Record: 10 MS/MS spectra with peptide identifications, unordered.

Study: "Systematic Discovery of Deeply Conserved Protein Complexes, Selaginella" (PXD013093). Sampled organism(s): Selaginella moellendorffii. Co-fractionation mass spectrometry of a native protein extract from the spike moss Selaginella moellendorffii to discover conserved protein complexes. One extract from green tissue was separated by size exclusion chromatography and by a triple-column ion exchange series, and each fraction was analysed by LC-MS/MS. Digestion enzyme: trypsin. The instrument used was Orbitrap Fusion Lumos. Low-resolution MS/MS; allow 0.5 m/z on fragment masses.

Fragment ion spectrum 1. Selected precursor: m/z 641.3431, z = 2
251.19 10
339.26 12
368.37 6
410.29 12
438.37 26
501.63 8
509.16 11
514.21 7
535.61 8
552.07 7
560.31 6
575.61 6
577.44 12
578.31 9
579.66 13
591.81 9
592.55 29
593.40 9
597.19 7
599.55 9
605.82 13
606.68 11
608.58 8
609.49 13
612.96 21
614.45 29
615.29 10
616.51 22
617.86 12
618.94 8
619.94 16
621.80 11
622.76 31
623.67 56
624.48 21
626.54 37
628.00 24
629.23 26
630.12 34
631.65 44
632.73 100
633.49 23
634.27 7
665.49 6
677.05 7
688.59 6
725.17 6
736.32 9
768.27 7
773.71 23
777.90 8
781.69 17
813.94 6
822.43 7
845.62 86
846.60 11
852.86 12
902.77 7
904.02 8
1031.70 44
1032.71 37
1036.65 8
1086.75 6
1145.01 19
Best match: HLEENLQATVK (very high)
Molecular formula: C55H92N16O19; Stretches of unproven order: L6-T9, V10-K11
Peak identities:
precursor-18^2 632.73
b5 623.67
y9 1031.70
y7 773.71
b5 iso1 624.48
y10 1145.01
b2 251.19
b9 1036.65
y8 902.77

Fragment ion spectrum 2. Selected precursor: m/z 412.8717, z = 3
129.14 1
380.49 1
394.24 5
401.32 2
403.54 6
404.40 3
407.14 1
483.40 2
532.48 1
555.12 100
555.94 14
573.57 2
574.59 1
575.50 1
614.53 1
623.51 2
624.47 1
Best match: GAGAHGYFEVTK (high)
Molecular formula: C56H81N15O17; Stretches of unproven order: G1-A2, G3-H5, G6-K12
Peak identities:
y10^2 555.12
b5 394.24

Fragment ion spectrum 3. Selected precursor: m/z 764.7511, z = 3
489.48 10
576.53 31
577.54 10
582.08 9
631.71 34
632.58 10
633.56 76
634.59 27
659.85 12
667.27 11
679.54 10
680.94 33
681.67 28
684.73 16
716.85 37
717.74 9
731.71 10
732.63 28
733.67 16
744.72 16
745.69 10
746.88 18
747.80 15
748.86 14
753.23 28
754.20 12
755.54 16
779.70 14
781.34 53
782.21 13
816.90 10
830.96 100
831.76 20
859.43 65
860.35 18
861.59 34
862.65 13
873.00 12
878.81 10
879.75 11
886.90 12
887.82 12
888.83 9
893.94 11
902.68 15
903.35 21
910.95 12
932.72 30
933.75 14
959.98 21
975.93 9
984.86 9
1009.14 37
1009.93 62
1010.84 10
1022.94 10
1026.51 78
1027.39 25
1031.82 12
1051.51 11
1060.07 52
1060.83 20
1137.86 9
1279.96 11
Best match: YPIVPGHEIVGVVAEVGSNVTR (very high)
Molecular formula: C103H166N28O31; Stretches of unproven order: Y1-V4, P5-G11, N19-V20, T21-R22
Peak identities:
b16^2 830.96
y6 633.56
b17^2 859.43
b15^2 781.34
b20^2 1009.14
b14^2 716.85
y8 861.59
b12^2 631.71
b13^2 680.94
y5 576.53
y9 932.72
y7 732.63
y6 iso1 634.59
b19^2 or y19^2 959.98
y7 iso1 733.67
b18^2 902.68
y9 iso1 933.75
y8 iso1 862.65
y10 1031.82
y18^2 910.95
y5 iso1 577.54
y4 489.48
b11^2 582.08

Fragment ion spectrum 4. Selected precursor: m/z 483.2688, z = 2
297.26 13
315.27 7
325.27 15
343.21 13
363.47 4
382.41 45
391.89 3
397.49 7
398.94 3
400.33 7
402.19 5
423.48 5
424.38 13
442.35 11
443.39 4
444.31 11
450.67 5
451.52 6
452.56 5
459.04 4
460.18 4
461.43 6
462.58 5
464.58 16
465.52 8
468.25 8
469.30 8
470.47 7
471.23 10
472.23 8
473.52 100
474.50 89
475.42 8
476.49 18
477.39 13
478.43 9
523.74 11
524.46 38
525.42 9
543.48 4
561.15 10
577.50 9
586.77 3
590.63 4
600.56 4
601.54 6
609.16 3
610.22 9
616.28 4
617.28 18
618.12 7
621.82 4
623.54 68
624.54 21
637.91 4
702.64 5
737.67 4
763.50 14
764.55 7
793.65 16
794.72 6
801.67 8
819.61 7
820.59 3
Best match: GDGLVTYLK (very high)
Molecular formula: C44H72N10O14; Stretches of unproven order: G1-D2, G3-L4, Y7-L8
Peak identities:
y5 623.54
y4 524.46
y5 iso1 624.54
y7 793.65
b4-18 325.27
b4 343.21
b5-18 424.38
b5 442.35
a4 315.27
b8 819.61
y7 iso1 794.72
y3 423.48
b5 iso1 443.39
b6 543.48
b8 iso1 820.59

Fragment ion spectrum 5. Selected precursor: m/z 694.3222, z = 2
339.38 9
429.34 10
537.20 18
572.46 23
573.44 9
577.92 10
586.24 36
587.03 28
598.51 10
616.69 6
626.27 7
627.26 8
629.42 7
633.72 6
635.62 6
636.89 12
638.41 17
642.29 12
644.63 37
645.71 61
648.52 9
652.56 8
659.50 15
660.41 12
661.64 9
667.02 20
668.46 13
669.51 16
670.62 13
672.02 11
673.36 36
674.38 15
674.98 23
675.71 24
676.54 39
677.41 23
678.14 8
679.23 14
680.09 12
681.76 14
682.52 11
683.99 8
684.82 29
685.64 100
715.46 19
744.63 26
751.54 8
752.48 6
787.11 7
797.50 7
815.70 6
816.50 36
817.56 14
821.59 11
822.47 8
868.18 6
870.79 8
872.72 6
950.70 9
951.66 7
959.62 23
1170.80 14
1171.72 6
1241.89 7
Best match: (+42.01)-SQAEDAATPQAEK (very high)
Molecular formula: C56H90N16O25; Stretches of unproven order: S1-D5, P9-K13
Peak identities:
precursor-18^2 685.64
b6 644.63
y6 673.36
b8 816.50
y7 744.63
y5 572.46
b7 715.46
y6 iso1 674.38
b8 iso1 817.56
b6-18 626.27
y8-18 797.50
y8 815.70

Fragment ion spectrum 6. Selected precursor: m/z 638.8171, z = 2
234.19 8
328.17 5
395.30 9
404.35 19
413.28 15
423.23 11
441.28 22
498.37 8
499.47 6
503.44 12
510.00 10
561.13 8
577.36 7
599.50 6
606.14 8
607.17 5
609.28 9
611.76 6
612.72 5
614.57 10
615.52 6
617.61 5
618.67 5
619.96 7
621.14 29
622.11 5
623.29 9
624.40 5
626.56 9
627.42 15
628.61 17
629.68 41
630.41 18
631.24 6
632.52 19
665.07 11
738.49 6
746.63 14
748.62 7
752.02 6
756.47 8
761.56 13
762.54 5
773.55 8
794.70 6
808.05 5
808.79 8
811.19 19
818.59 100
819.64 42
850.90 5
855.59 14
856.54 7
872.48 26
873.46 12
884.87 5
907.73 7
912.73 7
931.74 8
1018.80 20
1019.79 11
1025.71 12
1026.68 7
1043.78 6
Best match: EESIGEEVGLSK (very high)
Molecular formula: C53H89N13O23; Stretches of unproven order: G9-L10, S11-K12
Peak identities:
y8 818.59
y8 iso1 819.64
precursor-18^2 629.68
b4-18 441.28
y10 1018.80
y6 632.52
y4 404.35
b6-18 627.42
b8-18 855.59
y7 761.56
b10-18 1025.71
y5 503.44
y10 iso1 1019.79
y10^2 510.00
y9 931.74
b7-18 756.47
b5-18 498.37
y2 234.19
b10-18 iso1 1026.68
b8-18 iso1 856.54
b3-18 328.17
y7 iso1 762.54

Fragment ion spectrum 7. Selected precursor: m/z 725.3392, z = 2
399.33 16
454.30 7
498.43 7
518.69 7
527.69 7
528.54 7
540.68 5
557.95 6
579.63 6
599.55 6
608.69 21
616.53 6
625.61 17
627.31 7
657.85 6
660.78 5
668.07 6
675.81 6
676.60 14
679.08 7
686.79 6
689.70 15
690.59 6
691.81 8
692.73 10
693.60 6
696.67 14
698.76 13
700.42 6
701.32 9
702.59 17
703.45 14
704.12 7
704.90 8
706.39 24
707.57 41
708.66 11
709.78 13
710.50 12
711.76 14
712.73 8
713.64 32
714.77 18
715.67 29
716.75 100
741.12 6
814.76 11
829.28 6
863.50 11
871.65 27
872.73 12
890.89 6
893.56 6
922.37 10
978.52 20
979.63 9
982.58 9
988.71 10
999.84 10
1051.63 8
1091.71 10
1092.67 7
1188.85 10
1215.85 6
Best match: SFTDQGTSQVHSR (very high)
Molecular formula: C59H92N20O23; Stretches of unproven order: S1-F2, S8-Q9, S12-R13
Peak identities:
precursor-18^2 716.75
y6 713.64
y8 871.65
y6 iso1 714.77
y3 399.33
y8 iso1 872.73
y7 814.76
y9 999.84
b11 1188.85
y9-17 982.58
b10 1051.63
y4 498.43
b5 579.63
y10^2 557.95
y11 1215.85

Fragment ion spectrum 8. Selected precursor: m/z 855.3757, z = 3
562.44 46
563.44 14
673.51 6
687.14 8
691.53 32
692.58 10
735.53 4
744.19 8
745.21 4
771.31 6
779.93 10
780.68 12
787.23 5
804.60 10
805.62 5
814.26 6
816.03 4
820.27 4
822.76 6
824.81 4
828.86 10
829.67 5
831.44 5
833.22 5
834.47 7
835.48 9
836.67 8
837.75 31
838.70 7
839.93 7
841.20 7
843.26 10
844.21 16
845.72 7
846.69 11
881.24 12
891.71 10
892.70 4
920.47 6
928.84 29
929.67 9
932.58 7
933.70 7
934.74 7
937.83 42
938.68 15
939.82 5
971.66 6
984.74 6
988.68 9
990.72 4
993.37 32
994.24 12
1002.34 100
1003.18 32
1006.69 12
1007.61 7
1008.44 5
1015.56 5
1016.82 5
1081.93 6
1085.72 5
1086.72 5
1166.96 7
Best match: DMTHPEGGIFSAEDADSLEPSGSSK (high)
Molecular formula: C106H162N28O44S; Stretches of unproven order: D1-F10, S11-E13, D14-A15, P20-K25
Peak identities:
b19^2 1002.34
y6 562.44
b18^2 937.83
y7 691.53
b19-18^2 993.37
b16^2 837.75
b18-18^2 928.84
y6 iso1 563.44
y10 1006.69
b17^2 881.24
b15^2 779.93
y7 iso1 692.58
y9 891.71
y8 804.60
y10-18 988.68
b13^2 687.14
y10 iso1 1007.61
y7-18 673.51
y8 iso1 805.62
b10 1085.72
y9 iso1 892.70

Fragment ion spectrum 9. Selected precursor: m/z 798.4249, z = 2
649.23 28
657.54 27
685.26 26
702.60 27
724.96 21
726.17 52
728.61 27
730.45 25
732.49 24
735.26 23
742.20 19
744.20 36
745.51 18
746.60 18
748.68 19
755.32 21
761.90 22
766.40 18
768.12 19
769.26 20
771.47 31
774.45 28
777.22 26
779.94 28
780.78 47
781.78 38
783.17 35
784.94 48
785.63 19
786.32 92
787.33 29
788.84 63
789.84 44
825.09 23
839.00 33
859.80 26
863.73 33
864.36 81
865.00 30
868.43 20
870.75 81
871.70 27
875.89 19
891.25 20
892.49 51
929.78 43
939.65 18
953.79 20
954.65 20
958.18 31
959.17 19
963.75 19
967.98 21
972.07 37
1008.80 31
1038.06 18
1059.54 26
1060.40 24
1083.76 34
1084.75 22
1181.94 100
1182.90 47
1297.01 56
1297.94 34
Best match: WLDPDVAAASINPVK (high)
Molecular formula: C73H114N18O22; Stretches of unproven order: W1-L2, P4-V6, S10-K15
Peak identities:
y12 1181.94
y9 870.75
y13 1297.01
y12 iso1 1182.90
y13 iso1 1297.94
y13^2 649.23
y7 728.61
y6 657.54
y9 iso1 871.70
b8 868.43
b9 939.65

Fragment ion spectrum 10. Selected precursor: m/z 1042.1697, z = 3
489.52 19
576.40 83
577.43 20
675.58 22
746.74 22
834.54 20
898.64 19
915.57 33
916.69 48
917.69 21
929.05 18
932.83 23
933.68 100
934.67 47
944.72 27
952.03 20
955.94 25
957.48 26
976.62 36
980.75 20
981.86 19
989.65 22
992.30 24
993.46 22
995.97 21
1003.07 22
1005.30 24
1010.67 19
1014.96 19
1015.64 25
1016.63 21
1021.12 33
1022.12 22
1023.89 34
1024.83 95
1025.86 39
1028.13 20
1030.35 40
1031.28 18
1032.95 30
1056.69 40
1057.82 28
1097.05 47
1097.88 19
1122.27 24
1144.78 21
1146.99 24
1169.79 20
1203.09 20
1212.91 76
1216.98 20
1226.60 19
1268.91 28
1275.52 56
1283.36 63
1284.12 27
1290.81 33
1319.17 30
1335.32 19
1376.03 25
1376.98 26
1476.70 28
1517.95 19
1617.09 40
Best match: NFAGEAEDVPIFSTSLAYGVYM(+15.99)AVSSNLR (high)
Molecular formula: C139H210N34O46S; Stretches of unproven order: N1-D8, P10-F12, S13-A17, G19-V20, Y21-M22, S26-R29
Peak identities:
b9 933.68
y5 576.40
y11 1212.91
b24^2 1275.52
y20^2 1097.05
b9 iso1 934.67
y9 1056.69
b19-18^2 976.62
b12 1290.81
b9-18 915.57
y9 iso1 1057.82
y12 iso1 1376.98
y12 1376.03
y6 675.58
y7 746.74
b8 834.54
b23-18^2 1216.98
y5 iso1 577.43
y4 489.52